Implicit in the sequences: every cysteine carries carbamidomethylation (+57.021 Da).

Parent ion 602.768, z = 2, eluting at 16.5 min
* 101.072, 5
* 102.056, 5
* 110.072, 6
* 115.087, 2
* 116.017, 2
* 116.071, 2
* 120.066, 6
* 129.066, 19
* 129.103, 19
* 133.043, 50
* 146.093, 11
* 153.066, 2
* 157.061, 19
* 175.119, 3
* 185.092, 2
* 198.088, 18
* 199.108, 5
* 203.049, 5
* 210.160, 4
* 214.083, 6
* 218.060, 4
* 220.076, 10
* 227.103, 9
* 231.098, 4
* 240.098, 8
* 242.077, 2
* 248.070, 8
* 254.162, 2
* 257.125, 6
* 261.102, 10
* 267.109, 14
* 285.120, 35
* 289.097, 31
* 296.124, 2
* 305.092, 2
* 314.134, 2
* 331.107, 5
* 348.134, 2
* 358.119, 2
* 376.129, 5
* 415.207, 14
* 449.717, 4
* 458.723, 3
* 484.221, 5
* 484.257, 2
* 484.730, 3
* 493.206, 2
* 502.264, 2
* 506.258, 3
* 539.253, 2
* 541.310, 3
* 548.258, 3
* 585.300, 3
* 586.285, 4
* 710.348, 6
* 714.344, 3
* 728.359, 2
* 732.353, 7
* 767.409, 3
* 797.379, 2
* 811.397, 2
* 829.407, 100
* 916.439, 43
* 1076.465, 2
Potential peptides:
- AGCSPEPRTET	very strong
Elemental formula: C47H77N15O20S
Theoretical neutral mass: 1203.5190 Da
Intensity explained: 66%
Organism: Macrostomum lignano
Neutral mass: 1203.521 Da
Interpreted peaks: {"a2": 101.072, "y1-H2O": 102.056, "y1": 120.066, "b2": 129.066, "C(cam) immonium": 133.043, "int(SP)": 185.092, "int(PE-CO)": 199.108, "int(GC)": 218.060, "int(CS-CO)": 220.076, "int(PE)": 227.103, "y2-H2O": 231.098, "int(CS)": 248.070, "int(PR)": 254.162, "a3": 261.102, "b3": 289.097, "int(SPE-H2O)": 296.124, "int(GCS)": 305.092, "int(SPE)": 314.134, "a4": 348.134, "b4-H2O": 358.119, "b4": 376.129, "y7++": 415.207, "y8-H2O++": 449.717, "y8++": 458.723, "y4": 506.258, "y5-H2O": 585.300, "y5-NH3": 586.285, "int(PEPRTE)": 710.348, "y6-H2O": 714.344, "y6": 732.353, "y7-H2O": 811.397, "y7": 829.407, "y8": 916.439, "y9": 1076.465}

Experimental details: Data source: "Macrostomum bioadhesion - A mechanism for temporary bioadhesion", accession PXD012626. Sample from Macrostomum lignano. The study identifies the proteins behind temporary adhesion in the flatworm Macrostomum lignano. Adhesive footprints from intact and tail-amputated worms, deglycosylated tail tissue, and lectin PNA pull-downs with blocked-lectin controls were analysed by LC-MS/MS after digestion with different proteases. Recorded for this sample: strain: DV1; material: tail tissue; extract: deglycosylated. The proteins were cleaved with Lys-N. Acquisition details: instrument Q Exactive, fragmentation HCD.